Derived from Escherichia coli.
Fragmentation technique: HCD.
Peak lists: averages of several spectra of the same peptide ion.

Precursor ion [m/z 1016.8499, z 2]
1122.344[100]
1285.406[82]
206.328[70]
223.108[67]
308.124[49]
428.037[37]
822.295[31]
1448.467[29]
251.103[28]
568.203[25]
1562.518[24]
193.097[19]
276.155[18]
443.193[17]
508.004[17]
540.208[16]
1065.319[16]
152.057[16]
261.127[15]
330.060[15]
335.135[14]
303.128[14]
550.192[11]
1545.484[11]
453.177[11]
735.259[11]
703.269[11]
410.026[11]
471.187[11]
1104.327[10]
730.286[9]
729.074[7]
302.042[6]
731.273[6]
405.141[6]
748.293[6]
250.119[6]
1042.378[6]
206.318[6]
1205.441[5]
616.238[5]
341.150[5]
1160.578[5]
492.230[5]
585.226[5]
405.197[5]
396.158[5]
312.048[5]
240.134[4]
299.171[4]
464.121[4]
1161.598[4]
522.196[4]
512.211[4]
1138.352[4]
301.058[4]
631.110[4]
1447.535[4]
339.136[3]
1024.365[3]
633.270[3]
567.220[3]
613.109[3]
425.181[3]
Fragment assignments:
y2 +KE 276.155
y3 +E 405.197
y4 +S 492.230
y5 +Y[Phospho] 735.259
y6 +S 822.295
y7 +Y[Phospho] 1065.319
y8 +G 1122.344
y9 +Y 1285.406
y10 +Y 1448.467
y11 +N 1562.518
b2 +SY 251.103
b3 +G 308.124
b4 +Y 471.187
b5 +N 585.226
b6 +Y 748.293
y8-H2O 1104.327
y11-NH3 1545.484
b4-H2O 453.177
b5-H2O 567.220
b5-NH3 568.203
b6-H2O 730.286
b6-NH3 731.273
a2 223.108
a4 443.193
internal GY[Phospho] 301.058
internal GYN 335.135
internal YGY[Phospho] 464.121
First choice: SYGYNYYGY[Phospho]SY[Phospho]SEKE
Confidence: 0.98
Alternatives: -
Modified residues: phosphorylation on Y9 and phosphorylation on Y11; Matched intensity: 62%; Backbone bonds with an ion: 12 of 14; Residues the ladder does not order: S1-Y2, K14-E15